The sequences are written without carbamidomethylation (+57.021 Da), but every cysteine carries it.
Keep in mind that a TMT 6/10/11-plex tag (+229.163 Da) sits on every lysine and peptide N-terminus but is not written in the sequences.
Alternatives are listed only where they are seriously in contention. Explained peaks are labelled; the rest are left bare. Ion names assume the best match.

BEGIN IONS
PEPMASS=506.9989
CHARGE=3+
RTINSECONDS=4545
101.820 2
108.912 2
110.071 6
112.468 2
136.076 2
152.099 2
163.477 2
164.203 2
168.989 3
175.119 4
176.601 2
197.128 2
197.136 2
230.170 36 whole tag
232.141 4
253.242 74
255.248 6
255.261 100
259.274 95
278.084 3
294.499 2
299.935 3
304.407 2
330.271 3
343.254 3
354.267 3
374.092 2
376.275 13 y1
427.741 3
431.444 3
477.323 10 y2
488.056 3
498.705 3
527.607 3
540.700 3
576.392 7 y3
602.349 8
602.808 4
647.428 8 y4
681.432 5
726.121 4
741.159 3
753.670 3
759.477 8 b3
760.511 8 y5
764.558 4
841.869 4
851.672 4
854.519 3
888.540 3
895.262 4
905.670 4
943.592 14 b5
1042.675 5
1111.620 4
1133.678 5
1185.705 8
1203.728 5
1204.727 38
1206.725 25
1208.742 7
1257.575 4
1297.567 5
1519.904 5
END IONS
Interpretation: GKDLAVTK (90%)
Modifications: only the fixed ones
Chemical formula: C60[13C]12H126N13[15N]3O18
Calculated mass: 1517.9750 Da
Error: -0.1 ppm
Backbone bonds with an ion: 5 of 7
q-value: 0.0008
Protein match: Uncharacterized protein (MGAL_10B078629, A0A8B6C8J7)
Organism: Mytilus galloprovincialis
Observed mass: 1517.975 Da

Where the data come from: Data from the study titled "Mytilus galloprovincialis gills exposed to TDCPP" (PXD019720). Derived from Mytilus galloprovincialis. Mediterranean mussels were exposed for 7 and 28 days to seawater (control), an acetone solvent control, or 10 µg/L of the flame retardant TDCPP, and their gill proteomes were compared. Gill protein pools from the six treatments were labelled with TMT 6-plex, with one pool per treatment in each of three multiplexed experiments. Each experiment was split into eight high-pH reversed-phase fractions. The sample: run type: fraction series; material: gills; mixed conditions: control, solvent control (acetone) and TDCPP 10 µg/L at 7 and 28 days; extract: high pH reversed-phase peptide fraction; fraction: fraction 6. The proteins underwent trypsin digestion. Acquisition instrument: LTQ Orbitrap Elite.